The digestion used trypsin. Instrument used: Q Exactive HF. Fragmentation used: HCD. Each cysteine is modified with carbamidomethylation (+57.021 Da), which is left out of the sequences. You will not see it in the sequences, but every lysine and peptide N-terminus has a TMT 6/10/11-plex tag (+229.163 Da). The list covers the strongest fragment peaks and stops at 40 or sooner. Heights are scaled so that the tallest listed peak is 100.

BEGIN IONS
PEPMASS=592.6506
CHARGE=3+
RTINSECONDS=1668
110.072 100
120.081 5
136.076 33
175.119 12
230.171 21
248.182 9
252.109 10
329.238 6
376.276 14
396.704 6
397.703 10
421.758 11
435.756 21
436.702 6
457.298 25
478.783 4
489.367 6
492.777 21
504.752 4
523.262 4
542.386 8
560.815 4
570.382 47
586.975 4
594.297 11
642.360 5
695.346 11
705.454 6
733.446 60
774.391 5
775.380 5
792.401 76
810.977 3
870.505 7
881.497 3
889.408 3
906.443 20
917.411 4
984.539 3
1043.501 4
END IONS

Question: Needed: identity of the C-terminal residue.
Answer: Arginine [R].

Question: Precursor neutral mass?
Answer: 1774.930 Da, calculated as (m/z − 1.00728) × 3.

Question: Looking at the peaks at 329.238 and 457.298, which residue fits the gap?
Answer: The gap equals 128.060 and corresponds to glutamine (Q), which has a residue mass of 128.059.

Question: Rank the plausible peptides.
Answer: {"VQIYHNPTANSFR": "near certain"}

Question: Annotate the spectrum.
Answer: 110.072 [imm(H)], 120.081 [imm(F)], 136.076 [imm(Y)], 175.119 [y1], 230.171 [cleaved tag], 252.109 [internal HN], 329.238 [b1], 396.704 [y7++], 435.756 [b5++], 457.298 [b2], 492.777 [b6++], 523.262 [y4], 542.386 [a3], 570.382 [b3], 586.975 [p-NH3+++], 594.297 [y5], 695.346 [y6], 705.454 [a4], 733.446 [b4], 774.391 [y7-H2O], 775.380 [y7-NH3], 792.401 [y7], 870.505 [b5], 906.443 [y8], 984.539 [b6], 1043.501 [y9]

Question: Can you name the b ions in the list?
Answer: b1, b2, b3, b4, b5 and b6.

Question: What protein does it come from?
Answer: Vasodilator-stimulated phosphoprotein (Vasp, F7EWC1), residues 111 to 123.

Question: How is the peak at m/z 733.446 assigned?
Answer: m/z 733.446 is labelled b4, which refers to the first 4 residues (VQIY), charge 1+.

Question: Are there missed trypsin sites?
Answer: It has none.